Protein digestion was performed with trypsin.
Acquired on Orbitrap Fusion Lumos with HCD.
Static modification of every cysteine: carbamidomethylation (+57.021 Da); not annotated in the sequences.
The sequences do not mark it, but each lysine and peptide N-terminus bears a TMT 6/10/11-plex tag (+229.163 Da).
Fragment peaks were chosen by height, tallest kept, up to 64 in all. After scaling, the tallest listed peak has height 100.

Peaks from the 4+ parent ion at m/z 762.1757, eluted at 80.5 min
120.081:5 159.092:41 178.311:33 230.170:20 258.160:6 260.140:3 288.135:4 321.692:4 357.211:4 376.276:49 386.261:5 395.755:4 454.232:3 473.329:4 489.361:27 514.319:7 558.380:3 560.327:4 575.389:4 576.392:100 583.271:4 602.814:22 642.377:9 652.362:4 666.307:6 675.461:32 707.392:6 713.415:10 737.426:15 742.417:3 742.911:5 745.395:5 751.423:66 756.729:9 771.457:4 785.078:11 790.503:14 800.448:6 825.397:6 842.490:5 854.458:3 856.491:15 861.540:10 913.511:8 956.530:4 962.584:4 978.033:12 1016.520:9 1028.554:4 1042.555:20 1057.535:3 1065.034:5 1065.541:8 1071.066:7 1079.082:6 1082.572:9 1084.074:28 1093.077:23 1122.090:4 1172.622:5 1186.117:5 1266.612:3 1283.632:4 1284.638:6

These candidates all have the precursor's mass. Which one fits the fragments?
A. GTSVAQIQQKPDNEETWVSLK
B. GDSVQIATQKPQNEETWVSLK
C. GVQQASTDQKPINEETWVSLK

C, which is GVQQASTDQKPINEETWVSLK.

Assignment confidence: almost certain
Assigned peaks: immonium W 159.092; whole tag 230.170; int. TW-CO 260.140; int. TW 288.135; y1 376.276; b2 386.261; int. PINE 454.232; y2 489.361; b3 514.319; y3-H2O 558.380; y3 576.392; int. PINEE 583.271; b4 642.377; y4 675.461; b5 713.415; b10-H2O++ 742.417; b10-NH3++ 742.911; b10++ 751.423; b6 800.448; b12++ 856.491; y5 861.540; b13++ 913.511; y6 962.584; b14++ 978.033; b8 1016.520; b15++ 1042.555; b16-H2O++ 1084.074; b16++ 1093.077; b17++ 1186.117